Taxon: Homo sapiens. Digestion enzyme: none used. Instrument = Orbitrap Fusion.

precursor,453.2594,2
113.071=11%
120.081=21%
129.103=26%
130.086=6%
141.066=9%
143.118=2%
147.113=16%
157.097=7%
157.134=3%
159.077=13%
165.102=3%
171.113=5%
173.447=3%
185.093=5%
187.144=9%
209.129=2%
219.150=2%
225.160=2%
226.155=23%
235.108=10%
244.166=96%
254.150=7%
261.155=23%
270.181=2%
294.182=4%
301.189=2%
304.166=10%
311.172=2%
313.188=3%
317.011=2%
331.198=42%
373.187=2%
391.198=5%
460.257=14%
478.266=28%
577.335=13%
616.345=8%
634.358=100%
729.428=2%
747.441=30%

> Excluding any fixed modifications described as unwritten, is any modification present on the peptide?
No modification to report.

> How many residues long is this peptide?
9 amino acid residues.

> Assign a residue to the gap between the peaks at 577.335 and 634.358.
The distance between the peaks is 57.023, which fits the residue mass of glycine (G), 57.021.

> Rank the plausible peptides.
1. GTLGVFSPK | secure, 99%

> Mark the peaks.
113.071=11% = none
120.081=21% = F immonium
129.103=26% = y1-H2O
130.086=6% = y1-NH3
141.066=9% = b2-H2O
143.118=2% = internal-LG-CO
147.113=16% = y1
157.097=7% = internal-GV
157.134=3% = none
159.077=13% = b2
165.102=3% = none
171.113=5% = internal-LG
173.447=3% = none
185.093=5% = internal-SP
187.144=9% = none
209.129=2% = none
219.150=2% = none
225.160=2% = none
226.155=23% = y2-H2O
235.108=10% = internal-FS
244.166=96% = y2
254.150=7% = b3-H2O
261.155=23% = none
270.181=2% = internal-LGV
294.182=4% = none
301.189=2% = none
304.166=10% = internal-GVF
311.172=2% = b4-H2O
313.188=3% = y3-H2O
317.011=2% = none
331.198=42% = y3
373.187=2% = none
391.198=5% = internal-GVFS
460.257=14% = y4-H2O
478.266=28% = y4
577.335=13% = y5
616.345=8% = y6-H2O
634.358=100% = y6
729.428=2% = y7-H2O
747.441=30% = y7

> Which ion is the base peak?
The peak at m/z 634.358 is y6: the last 6 residues (GVFSPK), charge 1+.

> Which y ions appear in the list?
y1, y2, y3, y4, y5, y6 and y7.

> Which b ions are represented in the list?
b2.

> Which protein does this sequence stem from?
Kinesin-like protein KIF1A (KIF1A, Q12756), residues 481 to 489 (shared; other genes: 1).